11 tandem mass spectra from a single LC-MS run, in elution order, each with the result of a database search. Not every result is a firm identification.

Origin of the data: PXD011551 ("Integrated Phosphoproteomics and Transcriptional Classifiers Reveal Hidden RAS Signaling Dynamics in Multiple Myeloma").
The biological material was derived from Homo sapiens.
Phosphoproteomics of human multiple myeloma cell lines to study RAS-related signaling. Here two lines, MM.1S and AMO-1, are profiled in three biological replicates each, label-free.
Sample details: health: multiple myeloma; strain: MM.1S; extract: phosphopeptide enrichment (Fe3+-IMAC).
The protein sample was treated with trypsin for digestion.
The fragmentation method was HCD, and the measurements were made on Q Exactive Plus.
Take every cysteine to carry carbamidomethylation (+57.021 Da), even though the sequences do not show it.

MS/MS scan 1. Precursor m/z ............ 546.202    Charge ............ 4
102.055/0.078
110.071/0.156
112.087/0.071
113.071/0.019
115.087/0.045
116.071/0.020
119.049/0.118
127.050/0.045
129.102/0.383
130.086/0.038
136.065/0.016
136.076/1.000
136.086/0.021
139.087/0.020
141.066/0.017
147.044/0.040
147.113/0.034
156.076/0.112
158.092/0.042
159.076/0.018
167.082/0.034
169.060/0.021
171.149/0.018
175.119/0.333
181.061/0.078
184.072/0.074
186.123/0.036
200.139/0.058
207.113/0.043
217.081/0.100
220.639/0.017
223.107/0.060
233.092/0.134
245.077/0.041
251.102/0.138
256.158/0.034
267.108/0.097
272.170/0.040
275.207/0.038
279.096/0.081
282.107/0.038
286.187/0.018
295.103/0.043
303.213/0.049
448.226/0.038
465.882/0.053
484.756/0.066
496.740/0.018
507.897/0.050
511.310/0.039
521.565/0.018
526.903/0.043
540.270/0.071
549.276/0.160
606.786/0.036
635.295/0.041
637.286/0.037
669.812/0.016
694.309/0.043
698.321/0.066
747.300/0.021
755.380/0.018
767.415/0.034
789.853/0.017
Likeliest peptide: YDEGS[+79.9663]GGS[+79.9663]GDEGRDEAHKR
Confidence in the match: very high, 98%
Not ruled out: -
Share of listed intensity explained: 56%
Bond coverage: 11 of 18
Species: Homo sapiens
Matched peaks: 102.055 (immonium E); 110.071 (immonium H); 112.087 (immonium R-17); 136.076 (immonium Y); 158.092 (y1-17); 175.119 (y1); 217.081 (internal DE-28); 220.639 (y3^2); 245.077 (internal DE); 251.102 (a2); 256.158 (y4^2); 279.096 (b2); 286.187 (y2-17); 303.213 (y2); 484.756 (y8^2); 511.310 (y4); 540.270 (y9-18^2); 549.276 (y9^2); 606.786 (y10^2); 635.295 (y11^2); 669.812 (y12-98^2); 698.321 (y13-98^2); 747.300 (y13^2); 755.380 (y6)

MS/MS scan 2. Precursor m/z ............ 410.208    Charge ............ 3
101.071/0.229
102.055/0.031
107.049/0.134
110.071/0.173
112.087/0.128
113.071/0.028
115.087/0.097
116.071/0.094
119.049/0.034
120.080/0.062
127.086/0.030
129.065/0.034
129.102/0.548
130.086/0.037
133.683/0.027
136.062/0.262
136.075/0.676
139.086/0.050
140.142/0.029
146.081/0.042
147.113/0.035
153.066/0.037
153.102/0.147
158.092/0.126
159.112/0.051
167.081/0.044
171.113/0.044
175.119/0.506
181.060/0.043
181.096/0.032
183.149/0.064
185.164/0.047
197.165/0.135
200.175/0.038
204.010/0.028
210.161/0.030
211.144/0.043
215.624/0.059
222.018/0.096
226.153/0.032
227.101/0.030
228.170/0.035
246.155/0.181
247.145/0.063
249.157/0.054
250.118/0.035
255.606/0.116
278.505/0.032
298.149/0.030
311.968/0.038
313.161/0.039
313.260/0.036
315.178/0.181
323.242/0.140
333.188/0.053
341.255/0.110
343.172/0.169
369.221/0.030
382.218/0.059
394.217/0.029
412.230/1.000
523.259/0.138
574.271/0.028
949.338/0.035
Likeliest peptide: KVIYS[+79.9663]QPSAR
Confidence in the match: moderate, 75%
Not ruled out: KVIYSQPS[+79.9663]AR (very low, 15%); KVIY[+79.9663]SQPSAR (very low, 10%)
These differ only in where the modification sits.
Species: Homo sapiens
Matched peaks for the first candidate: 101.071 (immonium Q); 112.087 (immonium R-17); 136.075 (immonium Y); 158.092 (y1-17); 175.119 (y1); 200.175 (a2); 210.161 (b2-18); 211.144 (b2-17); 215.624 (y4^2); 228.170 (b2); 246.155 (y2); 313.260 (a3); 315.178 (y3-18); 323.242 (b3-18); 333.188 (y3); 341.255 (b3); 412.230 (y4-18)

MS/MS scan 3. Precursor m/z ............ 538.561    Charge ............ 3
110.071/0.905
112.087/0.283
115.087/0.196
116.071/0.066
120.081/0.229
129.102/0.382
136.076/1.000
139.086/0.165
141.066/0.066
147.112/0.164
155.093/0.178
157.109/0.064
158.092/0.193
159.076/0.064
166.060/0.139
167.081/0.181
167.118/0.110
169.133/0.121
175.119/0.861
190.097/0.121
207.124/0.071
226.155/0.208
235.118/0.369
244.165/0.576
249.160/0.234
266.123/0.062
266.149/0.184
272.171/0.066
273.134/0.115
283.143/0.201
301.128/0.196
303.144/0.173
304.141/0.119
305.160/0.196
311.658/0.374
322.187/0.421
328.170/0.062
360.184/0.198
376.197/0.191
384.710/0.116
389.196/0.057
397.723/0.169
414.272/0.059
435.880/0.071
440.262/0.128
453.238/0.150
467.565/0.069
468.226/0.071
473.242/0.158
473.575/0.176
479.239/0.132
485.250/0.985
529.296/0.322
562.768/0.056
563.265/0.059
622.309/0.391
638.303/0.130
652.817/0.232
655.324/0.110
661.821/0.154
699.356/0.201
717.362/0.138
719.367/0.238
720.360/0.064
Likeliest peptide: IYRS[+79.9663]QS[+79.9663]PHYFR
Confidence in the match: low, 60%
Not ruled out: IY[+79.9663]RSQS[+79.9663]PHYFR (very low, 35%)
These differ only in where the modification sits.
Species: Homo sapiens
Matched peaks for the first candidate: 110.071 (immonium H); 112.087 (immonium R-17); 120.081 (immonium F); 136.076 (immonium Y); 157.109 (y1-18); 158.092 (y1-17); 175.119 (y1); 207.124 (internal PH-28); 235.118 (internal PH); 249.160 (a2); 273.134 (internal HY-28); 301.128 (internal HY); 303.144 (y4-17^2); 305.160 (y2-17); 311.658 (y4^2); 322.187 (y2); 360.184 (y5^2); 468.226 (y3-17); 485.250 (y3); 622.309 (y4); 719.367 (y5)

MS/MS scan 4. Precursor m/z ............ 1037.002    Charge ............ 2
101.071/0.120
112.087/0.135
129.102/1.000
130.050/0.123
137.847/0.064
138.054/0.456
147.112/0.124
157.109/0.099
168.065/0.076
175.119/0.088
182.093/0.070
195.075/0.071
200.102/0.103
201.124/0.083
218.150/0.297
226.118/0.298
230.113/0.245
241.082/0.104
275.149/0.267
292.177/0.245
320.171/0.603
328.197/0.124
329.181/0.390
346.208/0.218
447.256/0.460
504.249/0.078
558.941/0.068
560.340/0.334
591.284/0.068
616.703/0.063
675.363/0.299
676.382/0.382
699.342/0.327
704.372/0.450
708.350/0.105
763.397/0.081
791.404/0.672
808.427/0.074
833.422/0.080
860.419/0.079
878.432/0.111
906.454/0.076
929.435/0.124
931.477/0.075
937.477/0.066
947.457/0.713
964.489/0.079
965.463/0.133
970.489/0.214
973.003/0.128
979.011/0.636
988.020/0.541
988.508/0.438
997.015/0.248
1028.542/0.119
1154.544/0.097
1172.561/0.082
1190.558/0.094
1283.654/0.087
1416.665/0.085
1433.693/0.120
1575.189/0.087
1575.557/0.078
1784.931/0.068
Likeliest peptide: RYPSSISSS[+79.9663]PQKDLTQAK
Confidence in the match: high, 95%
Not ruled out: -
Share of listed intensity explained: 61%
Bond coverage: 11 of 17
Species: Homo sapiens
Matched peaks: 101.071 (immonium Q); 112.087 (immonium R-17); 129.102 (y1-18); 147.112 (y1); 200.102 (internal QA); 201.124 (y2-17); 218.150 (y2); 226.118 (internal PQ); 230.113 (internal TQ); 292.177 (a2); 320.171 (b2); 328.197 (y3-18); 329.181 (y3-17); 346.208 (y3); 447.256 (y4); 560.340 (y5); 591.284 (b5); 675.363 (y6); 676.382 (a6); 704.372 (b6); 708.350 (b13-98^2); 791.404 (b7); 860.419 (b8-18); 878.432 (b8); 947.457 (b9-98); 988.020 (p-98^2); 1172.561 (b11-98)

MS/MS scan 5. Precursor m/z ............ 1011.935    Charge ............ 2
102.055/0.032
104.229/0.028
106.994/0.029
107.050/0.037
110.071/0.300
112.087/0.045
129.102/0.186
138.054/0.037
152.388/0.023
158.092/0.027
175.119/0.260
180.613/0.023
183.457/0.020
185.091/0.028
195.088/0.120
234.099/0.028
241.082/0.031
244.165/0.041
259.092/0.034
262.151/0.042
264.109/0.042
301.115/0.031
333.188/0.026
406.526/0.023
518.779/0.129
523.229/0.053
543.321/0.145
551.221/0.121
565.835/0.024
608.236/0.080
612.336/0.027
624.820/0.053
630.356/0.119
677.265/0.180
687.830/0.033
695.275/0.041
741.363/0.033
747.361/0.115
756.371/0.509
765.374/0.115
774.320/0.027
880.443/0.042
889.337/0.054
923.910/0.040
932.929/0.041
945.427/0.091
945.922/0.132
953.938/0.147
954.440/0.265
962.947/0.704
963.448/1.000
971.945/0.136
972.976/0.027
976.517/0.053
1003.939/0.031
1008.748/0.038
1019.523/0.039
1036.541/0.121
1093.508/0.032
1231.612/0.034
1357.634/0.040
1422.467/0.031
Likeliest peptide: [+42.0106]-AAGGDHGS[+79.9663]PDSYRSPLASR
Confidence in the match: very high, 99%
Not ruled out: -
Share of listed intensity explained: 66%
Bond coverage: 10 of 18
Species: Homo sapiens
Matched peaks: 110.071 (immonium H); 112.087 (immonium R-17); 158.092 (y1-17); 175.119 (y1); 185.091 (b2); 195.088 (internal HG); 262.151 (y2); 301.115 (internal AGGD); 333.188 (y3); 518.779 (y9^2); 543.321 (y5); 551.221 (b6); 608.236 (b7); 612.336 (y6-18); 624.820 (y11^2); 630.356 (y6); 677.265 (b8-98); 687.830 (y13-98^2); 756.371 (y14-98^2); 774.320 (b9-98); 889.337 (b10-98); 962.947 (p-98^2); 963.448 (p-98^2 M+1); 1019.523 (y9-17); 1036.541 (y9); 1231.612 (y11-17)

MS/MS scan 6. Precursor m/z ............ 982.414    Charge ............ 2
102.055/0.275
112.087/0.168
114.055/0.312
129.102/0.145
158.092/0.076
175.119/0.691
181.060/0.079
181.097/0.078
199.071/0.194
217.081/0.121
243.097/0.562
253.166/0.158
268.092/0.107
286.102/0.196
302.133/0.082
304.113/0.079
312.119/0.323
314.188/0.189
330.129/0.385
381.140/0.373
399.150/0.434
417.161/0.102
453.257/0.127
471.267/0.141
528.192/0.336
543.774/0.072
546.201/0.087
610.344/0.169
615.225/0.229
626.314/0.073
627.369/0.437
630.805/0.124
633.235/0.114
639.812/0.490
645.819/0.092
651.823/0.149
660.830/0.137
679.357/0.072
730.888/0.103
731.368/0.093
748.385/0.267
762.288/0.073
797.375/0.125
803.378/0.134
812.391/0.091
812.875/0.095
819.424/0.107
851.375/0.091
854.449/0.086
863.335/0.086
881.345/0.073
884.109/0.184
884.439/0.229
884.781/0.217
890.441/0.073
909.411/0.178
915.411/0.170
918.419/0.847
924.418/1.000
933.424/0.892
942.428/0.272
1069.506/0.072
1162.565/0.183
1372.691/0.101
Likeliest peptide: [+42.0106]-AESSESFTMASS[+79.9663]PAQRR
Confidence in the match: high, 95%
Not ruled out: -
Share of listed intensity explained: 49%
Bond coverage: 9 of 16
Species: Homo sapiens
Matched peaks: 102.055 (immonium E); 112.087 (immonium R-17); 114.055 (b1); 158.092 (y1-17); 175.119 (y1); 199.071 (internal ES-18); 217.081 (internal ES); 243.097 (b2); 286.102 (internal ESS-18); 302.133 (a3); 304.113 (internal ESS); 312.119 (b3-18); 330.129 (b3); 399.150 (b4-18); 417.161 (b4); 453.257 (internal PAQR); 528.192 (b5-18); 543.774 (y10-98^2); 546.201 (b5); 610.344 (y5-17); 615.225 (b6-18); 627.369 (y5); 633.235 (b6); 660.830 (y12-98^2); 762.288 (b7-18); 863.335 (b8-18); 881.345 (b8); 933.424 (p-98^2)

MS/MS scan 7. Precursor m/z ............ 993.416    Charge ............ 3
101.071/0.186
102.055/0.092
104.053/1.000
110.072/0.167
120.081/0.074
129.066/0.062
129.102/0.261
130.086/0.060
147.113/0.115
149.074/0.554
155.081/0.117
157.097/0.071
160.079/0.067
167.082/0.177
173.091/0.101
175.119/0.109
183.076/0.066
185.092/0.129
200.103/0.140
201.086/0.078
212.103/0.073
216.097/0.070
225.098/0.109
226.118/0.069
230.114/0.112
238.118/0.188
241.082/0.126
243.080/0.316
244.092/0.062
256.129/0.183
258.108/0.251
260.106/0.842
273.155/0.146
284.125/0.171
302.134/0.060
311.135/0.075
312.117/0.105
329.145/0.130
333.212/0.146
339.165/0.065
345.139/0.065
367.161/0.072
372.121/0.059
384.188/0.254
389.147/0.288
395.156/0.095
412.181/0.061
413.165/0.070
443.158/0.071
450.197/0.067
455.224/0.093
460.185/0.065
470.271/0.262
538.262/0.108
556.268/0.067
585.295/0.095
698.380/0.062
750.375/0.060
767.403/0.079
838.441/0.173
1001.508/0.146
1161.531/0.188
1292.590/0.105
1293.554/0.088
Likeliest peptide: MQEATPSAQATNETQMCYAS[+79.9663]LDHSVK
Confidence in the match: very high, 99%
Not ruled out: -
Share of listed intensity explained: 78%
Bond coverage: 8 of 25
Species: Homo sapiens
Matched peaks: 101.071 (immonium Q); 102.055 (immonium E); 104.053 (immonium M); 110.072 (immonium H); 129.102 (y1-18); 130.086 (y1-17); 147.113 (y1); 155.081 (internal AT-18); 157.097 (internal PS-28); 167.082 (internal PS-18); 173.091 (internal AT); 183.076 (internal EA-18); 185.092 (internal PS); 200.103 (internal AQ); 201.086 (internal EA); 212.103 (internal TQ-18); 216.097 (internal TN); 225.098 (internal HS); 230.114 (internal TQ); 238.118 (internal PSA-18); 243.080 (b2-17); 244.092 (internal NE); 256.129 (internal PSA); 258.108 (internal QE); 260.106 (b2); 284.125 (internal EAT-18); 302.134 (internal EAT); 311.135 (internal QEA-18); 329.145 (internal QEA); 333.212 (y3); 345.139 (internal TNE); 372.121 (b3-17); 384.188 (internal PSAQ); 389.147 (b3); 443.158 (b4-17); 455.224 (internal PSAQA); 460.185 (b4); 470.271 (y4); 556.268 (internal PSAQAT); 585.295 (y5); 698.380 (y6); 767.403 (y7-98); 838.441 (y8-98); 1001.508 (y9-98); 1161.531 (y10-98)

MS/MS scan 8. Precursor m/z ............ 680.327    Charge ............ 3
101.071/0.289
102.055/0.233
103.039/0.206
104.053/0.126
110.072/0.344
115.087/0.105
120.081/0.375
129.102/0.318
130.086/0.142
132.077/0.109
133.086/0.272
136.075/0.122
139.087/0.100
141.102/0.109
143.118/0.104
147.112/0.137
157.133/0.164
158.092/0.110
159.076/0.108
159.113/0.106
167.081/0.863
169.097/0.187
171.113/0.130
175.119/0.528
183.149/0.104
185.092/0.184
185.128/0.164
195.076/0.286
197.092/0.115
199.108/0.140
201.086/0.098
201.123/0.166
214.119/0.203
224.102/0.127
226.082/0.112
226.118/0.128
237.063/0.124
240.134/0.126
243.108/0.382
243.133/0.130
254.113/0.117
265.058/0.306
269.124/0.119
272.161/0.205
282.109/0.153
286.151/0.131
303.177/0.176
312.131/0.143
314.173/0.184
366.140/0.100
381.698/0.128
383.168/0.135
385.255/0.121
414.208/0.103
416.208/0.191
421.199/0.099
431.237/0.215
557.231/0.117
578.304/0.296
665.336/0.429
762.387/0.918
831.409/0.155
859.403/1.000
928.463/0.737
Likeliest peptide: VNQSALEAVTPS[+79.9663]PSFQQR
Confidence in the match: very high, 98%
Not ruled out: -
Share of listed intensity explained: 40%
Bond coverage: 7 of 17
Species: Homo sapiens
Matched peaks: 101.071 (immonium Q); 102.055 (immonium E); 120.081 (immonium F); 158.092 (y1-17); 175.119 (y1); 197.092 (b2-17); 214.119 (b2); 272.161 (internal SAL); 286.151 (y2-17); 303.177 (y2); 314.173 (internal ALE); 381.698 (y6^2); 414.208 (y3-17); 416.208 (y7-98^2); 431.237 (y3); 578.304 (y4); 665.336 (y5); 762.387 (y6); 831.409 (y7-98); 928.463 (y8-98)

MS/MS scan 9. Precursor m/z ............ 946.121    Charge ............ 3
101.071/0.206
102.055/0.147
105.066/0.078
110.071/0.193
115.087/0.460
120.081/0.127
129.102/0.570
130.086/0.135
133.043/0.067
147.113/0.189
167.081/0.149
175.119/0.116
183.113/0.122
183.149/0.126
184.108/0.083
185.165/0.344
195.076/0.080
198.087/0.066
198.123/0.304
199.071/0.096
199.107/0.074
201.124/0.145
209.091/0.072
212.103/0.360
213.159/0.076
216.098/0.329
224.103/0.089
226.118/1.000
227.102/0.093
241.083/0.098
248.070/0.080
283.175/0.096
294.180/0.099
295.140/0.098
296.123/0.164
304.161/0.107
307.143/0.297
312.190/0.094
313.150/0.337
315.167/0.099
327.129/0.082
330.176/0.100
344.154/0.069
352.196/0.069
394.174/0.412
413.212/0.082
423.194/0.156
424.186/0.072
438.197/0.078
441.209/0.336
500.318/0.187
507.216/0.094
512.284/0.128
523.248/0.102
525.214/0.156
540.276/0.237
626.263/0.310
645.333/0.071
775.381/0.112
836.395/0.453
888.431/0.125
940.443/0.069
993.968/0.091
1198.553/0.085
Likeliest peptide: IVPQSQVPNPES[+79.9663]PGKSFQPITMSCK
Confidence in the match: moderate, 80%
Not ruled out: IVPQSQVPNPESPGKS[+79.9663]FQPITMSCK (very low, 10%)
These differ only in where the modification sits.
Species: Homo sapiens
Matched peaks for the first candidate: 101.071 (immonium Q); 102.055 (immonium E); 120.081 (immonium F); 129.102 (y1-18); 130.086 (y1-17); 133.043 (immonium C(cam)); 147.113 (y1); 185.165 (a2); 213.159 (b2); 283.175 (internal PGK); 294.180 (internal PIT-18); 295.140 (internal PQS-18); 307.143 (y2); 312.190 (internal PIT); 313.150 (internal PQS); 315.167 (internal SQV); 344.154 (internal QSQ); 394.174 (y3); 438.197 (internal PNPE); 441.209 (internal PQSQ); 525.214 (y4); 540.276 (internal PQSQV); 626.263 (y5); 645.333 (internal PGKSFQ); 775.381 (y14-98^2); 836.395 (y7); 888.431 (y16-98^2); 940.443 (p-17^3); 993.968 (y18-98^2); 1198.553 (y10)

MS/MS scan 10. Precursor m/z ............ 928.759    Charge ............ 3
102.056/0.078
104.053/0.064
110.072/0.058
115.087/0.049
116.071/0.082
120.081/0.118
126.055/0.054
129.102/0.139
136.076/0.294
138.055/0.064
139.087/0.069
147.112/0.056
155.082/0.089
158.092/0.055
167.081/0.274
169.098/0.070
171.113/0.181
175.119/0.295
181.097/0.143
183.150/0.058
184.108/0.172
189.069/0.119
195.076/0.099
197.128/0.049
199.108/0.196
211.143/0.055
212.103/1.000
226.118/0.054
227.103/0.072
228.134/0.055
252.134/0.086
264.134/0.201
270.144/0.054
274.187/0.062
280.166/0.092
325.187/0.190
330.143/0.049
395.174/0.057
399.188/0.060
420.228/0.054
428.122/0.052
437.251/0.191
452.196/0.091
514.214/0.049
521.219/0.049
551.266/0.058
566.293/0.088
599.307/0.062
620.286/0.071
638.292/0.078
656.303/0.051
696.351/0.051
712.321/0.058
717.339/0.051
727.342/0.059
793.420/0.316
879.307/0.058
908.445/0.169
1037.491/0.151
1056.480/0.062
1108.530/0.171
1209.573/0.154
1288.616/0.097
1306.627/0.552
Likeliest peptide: YPS[+79.9663]PPMGSVSAPNLPTAEDNLEYVR
Confidence in the match: very high, 99%
Not ruled out: -
Share of listed intensity explained: 44%
Bond coverage: 11 of 24
Species: Homo sapiens
Matched peaks: 102.056 (immonium E); 104.053 (immonium M); 136.076 (immonium Y); 158.092 (y1-17); 175.119 (y1); 252.134 (internal PTA-18); 270.144 (internal PTA); 274.187 (y2); 325.187 (internal PNL); 330.143 (b3-98); 399.188 (internal PTAE); 420.228 (y3-17); 428.122 (b3); 437.251 (y3); 514.214 (internal PTAED); 566.293 (y4); 793.420 (y6); 879.307 (b8-18); 908.445 (y7); 1037.491 (y8); 1056.480 (b11-98); 1108.530 (y9); 1209.573 (y10); 1288.616 (y11-18); 1306.627 (y11)

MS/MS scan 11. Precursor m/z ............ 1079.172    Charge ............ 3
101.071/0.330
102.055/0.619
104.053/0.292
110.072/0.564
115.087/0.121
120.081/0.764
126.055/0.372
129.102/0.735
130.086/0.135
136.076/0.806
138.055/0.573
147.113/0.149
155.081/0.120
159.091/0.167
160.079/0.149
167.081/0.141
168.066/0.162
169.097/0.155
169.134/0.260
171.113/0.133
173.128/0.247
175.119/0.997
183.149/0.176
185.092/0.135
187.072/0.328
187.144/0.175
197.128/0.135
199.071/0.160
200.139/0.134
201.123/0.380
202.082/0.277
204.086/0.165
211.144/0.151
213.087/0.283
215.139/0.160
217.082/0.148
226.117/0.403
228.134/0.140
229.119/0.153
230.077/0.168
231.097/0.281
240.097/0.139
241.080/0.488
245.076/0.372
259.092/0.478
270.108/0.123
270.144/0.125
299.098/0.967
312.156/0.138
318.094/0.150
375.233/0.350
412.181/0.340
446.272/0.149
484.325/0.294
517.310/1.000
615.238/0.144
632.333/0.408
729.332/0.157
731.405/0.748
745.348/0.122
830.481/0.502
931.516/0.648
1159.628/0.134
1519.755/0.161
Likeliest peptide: NDS[+79.9663]LYGISNIDTTIEGTSDDLTVVDAASLR
Confidence in the match: moderate, 80%
Not ruled out: -
Matched peaks: 102.055 (immonium E); 136.076 (immonium Y); 175.119 (y1); 202.082 (a2); 230.077 (b2); 299.098 (b3-98); 318.094 (internal SDD); 375.233 (y3); 412.181 (b4-98); 446.272 (y4); 517.310 (y5); 632.333 (y6); 731.405 (y7); 745.348 (b7-98); 830.481 (y8); 931.516 (y9); 1159.628 (y11); 1519.755 (y15)